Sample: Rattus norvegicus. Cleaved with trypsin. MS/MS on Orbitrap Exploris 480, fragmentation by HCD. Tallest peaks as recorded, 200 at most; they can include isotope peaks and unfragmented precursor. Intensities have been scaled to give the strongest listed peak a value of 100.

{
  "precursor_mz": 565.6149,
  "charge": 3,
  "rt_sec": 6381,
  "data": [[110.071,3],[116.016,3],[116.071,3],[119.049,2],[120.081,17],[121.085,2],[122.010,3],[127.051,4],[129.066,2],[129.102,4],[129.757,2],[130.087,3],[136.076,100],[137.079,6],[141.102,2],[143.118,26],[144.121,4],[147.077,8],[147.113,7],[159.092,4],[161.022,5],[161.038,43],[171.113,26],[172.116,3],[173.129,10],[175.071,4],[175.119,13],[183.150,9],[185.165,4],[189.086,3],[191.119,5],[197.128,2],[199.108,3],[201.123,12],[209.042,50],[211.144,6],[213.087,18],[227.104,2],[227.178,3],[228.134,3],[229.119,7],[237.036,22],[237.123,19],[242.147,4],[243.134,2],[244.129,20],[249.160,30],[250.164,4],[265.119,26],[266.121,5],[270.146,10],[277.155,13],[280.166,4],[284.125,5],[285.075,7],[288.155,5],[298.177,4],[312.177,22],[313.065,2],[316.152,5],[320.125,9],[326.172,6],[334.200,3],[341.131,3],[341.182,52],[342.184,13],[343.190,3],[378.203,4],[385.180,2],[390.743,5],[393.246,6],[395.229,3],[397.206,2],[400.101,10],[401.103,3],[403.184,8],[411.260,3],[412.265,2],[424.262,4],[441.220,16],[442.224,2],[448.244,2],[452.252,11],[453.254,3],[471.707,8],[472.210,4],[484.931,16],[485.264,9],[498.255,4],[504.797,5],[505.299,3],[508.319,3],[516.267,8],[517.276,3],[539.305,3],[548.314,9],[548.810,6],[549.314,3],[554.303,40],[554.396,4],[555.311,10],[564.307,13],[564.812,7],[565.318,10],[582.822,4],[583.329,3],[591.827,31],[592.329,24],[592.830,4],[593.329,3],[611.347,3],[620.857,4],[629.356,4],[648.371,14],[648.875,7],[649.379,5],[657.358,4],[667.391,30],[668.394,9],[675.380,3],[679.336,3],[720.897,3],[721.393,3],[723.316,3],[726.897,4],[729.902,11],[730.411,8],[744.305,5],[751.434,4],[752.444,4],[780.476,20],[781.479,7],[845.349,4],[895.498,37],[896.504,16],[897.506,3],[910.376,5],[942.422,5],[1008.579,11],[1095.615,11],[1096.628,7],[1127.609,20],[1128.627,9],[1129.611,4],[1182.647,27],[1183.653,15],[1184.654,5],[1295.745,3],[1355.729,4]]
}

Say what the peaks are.
m/z 175.12: y1+ +R
m/z 312.18: y2+ +H
m/z 441.22: y3+ +E
m/z 554.30: y4+ +L
m/z 667.39: y5+ +L
m/z 334.20: y5++
m/z 780.48: y6+ +L
m/z 390.74: y6++
m/z 895.50: y7+ +D
m/z 1008.58: y8+ +L
m/z 504.80: y8++
m/z 1095.62: y9+ +S
m/z 548.31: y9++
m/z 1182.65: y10+ +S
m/z 591.83: y10++
m/z 1295.75: y11+ +L
m/z 648.37: y11++
m/z 729.90: y12++ +Y
m/z 237.04: b2+ +SC[Methylthio]
m/z 400.10: b3+ +Y
m/z 539.31: y9-H2O++
m/z 582.82: y10-H2O++
m/z 720.90: y12-H2O++
m/z 209.04: a2+
m/z 147.08: int. SS-CO
m/z 173.13: int. LS-CO
m/z 175.07: int. SS
m/z 201.12: int. LS
m/z 229.12: int. LD
m/z 243.13: int. LE
m/z 249.16: int. YL-CO
m/z 270.15: int. LSS-H2O
m/z 277.16: int. YL
m/z 285.08: int. C[Methylthio]Y-CO
m/z 288.16: int. LSS
m/z 313.07: int. C[Methylthio]Y
m/z 316.15: int. SLD
m/z 403.18: int. SSLD
m/z 110.07: Imm-H
m/z 136.08: Imm-Y
m/z 137.08: Imm-Y iso1
m/z 250.16: int. YL-CO iso1
m/z 401.10: b3+ iso1
m/z 442.22: y3+ iso1
m/z 505.30: y8++ iso1
m/z 555.31: y4+ iso1
m/z 583.33: y10-H2O++ iso1
m/z 592.33: y10++ iso1
m/z 592.83: y10++ iso2
m/z 593.33: y10++ iso3
m/z 648.88: y11++ iso1
m/z 649.38: y11++ iso2
m/z 668.39: y5+ iso1
m/z 721.39: y12-H2O++ iso1
m/z 781.48: y6+ iso1
m/z 896.50: y7+ iso1
m/z 897.51: y7+ iso2
m/z 1096.63: y9+ iso1
m/z 1183.65: y10+ iso1
m/z 1184.65: y10+ iso2

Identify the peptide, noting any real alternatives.
#1 SC[Methylthio]YLSSLDLLLEHR, very strong, 99%